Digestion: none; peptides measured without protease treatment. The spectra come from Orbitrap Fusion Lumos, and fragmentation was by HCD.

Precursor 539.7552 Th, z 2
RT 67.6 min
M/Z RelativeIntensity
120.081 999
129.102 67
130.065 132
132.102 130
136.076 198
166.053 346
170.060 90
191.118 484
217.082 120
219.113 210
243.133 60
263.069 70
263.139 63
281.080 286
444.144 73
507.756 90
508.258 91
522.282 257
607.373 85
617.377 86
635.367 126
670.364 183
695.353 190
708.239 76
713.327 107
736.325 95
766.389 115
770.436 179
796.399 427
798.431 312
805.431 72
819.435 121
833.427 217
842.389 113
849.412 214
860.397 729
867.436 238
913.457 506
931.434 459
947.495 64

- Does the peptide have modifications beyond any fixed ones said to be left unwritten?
  Yes: oxidation on M8.

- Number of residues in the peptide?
  8 residues long.

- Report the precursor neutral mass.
  A neutral mass of 1077.496 Da follows from (m/z − 1.00728) × 2.

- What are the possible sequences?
  FAFRIYDM[+15.9949], confident

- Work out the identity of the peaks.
  120.081 → immonium F
136.076 → immonium Y
166.053 → y1
191.118 → a2
217.082 → y2-CH4SO
219.113 → b2
263.069 → y2-H2O
281.080 → y2
444.144 → y3
507.756 → parent-CH4SO²⁺
508.258 → parent-CH4SO²⁺+i
522.282 → b4
607.373 → a5
635.367 → b5
713.327 → y5
770.436 → a6
796.399 → y6-CH4SO
798.431 → b6
842.389 → y6-H2O
860.397 → y6
867.436 → y7-CH4SO
913.457 → b7
931.434 → y7